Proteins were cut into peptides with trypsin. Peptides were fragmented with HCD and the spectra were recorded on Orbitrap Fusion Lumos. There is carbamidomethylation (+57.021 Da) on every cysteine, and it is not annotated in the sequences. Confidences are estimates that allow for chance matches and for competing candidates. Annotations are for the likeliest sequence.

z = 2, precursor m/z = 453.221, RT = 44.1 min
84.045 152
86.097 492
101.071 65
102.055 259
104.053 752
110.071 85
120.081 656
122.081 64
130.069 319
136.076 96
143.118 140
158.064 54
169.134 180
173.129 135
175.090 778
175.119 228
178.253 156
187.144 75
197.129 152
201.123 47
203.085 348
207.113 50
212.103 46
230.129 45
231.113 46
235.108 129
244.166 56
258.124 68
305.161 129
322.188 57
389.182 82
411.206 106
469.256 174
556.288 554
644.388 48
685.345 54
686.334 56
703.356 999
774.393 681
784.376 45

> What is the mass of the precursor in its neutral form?
Applying (m/z − 1.00728) × 2 yields 904.427 Da.

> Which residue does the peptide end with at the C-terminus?
R, arginine.

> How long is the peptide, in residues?
Peptide length = 7 residues.

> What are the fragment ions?
y1 +R: 175.119
y2 +F: 322.188
y3 +F: 469.256
y4 +S: 556.288
y5 +F: 703.356
y6 +A: 774.393
b2 +MA: 203.085
y2-NH3: 305.161
y5-H2O: 685.345
y5-NH3: 686.334
a2: 175.090
internal FS-CO: 207.113
internal FS: 235.108
imm. M: 104.053
imm. F: 120.081

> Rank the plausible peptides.
MAFSFFR - 0.99

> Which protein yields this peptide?
Acyl-CoA dehydrogenase family member 10 (ACAD10, Q6JQN1), residues 551 to 557.

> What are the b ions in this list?
b2.

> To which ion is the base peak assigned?
At m/z 703.356: y5, corresponding to the last 5 residues (FSFFR), charge 1+.

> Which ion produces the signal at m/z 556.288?
What appears at m/z 556.288 is y4, namely the last 4 residues (SFFR), charge 1+.